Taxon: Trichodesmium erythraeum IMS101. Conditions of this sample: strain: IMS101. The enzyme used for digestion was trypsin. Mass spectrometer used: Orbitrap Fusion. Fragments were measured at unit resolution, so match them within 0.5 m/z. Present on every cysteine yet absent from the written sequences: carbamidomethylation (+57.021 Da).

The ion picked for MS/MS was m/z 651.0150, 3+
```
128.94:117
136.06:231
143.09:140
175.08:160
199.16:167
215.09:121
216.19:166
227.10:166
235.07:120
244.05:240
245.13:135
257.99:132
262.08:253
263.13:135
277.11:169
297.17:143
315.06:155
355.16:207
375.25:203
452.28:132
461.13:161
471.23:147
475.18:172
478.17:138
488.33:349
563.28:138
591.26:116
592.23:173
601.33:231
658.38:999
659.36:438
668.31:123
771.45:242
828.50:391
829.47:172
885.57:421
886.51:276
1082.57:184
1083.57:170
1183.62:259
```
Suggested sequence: GDAAYLITGGM(+15.99)GGLGLLISR
Confidence in the match: 99%
Other possibilities: none
Modifications: oxidation on M11; Formula: C85H143N23O27S; Calculated monoisotopic mass: 1950.0244 Da; Mass error: -0.7 ppm; Stretches of unproven order: G1-A3, I7-M11
Fragment ions: 175.08 [y1], 262.08 [y2], 375.25 [y3], 488.33 [y4], 601.33 [y5], 658.38 [y6], 771.45 [y7], 828.50 [y8], 885.57 [y9], 244.05 [b3], 315.06 [b4], 478.17 [b5], 591.26 [b6], 471.23 [y4-NH3], 297.17 [b4-H2O], 563.28 [a6], 136.06 [Y immonium], 659.36 [y6 13C], 829.47 [y8 13C], 886.51 [y9 13C]